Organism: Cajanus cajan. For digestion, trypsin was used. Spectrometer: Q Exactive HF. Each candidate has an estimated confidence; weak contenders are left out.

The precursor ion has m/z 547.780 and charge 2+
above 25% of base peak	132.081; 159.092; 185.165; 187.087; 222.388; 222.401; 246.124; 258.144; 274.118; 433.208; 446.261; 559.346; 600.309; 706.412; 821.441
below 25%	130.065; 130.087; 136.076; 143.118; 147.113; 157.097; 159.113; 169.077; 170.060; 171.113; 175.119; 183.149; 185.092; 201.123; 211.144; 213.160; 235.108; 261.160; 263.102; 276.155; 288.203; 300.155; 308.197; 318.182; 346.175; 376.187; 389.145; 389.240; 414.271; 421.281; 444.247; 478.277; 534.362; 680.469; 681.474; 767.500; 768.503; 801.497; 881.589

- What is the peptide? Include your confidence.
  SWDFLGLEK
Certainty: secure

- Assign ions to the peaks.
  y_1 (147.113); y_2 (276.155); y_3 (389.240); y_4 (446.261); y_5 (559.346); y_6 (706.412); y_7 (821.441); b_2 (274.118); b_3 (389.145); y_1-NH3 (130.087); y_2-H2O (258.144); a_2 (246.124); internal-LG-CO (143.118); internal-LG (171.113); internal-DF-CO (235.108); internal-FL (261.160); internal-DF (263.102); internal-GLE (300.155); internal-FLG (318.182); internal-DFL (376.187); internal-DFLG (433.208); imm(W) (159.092)

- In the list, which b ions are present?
  b2 and b3.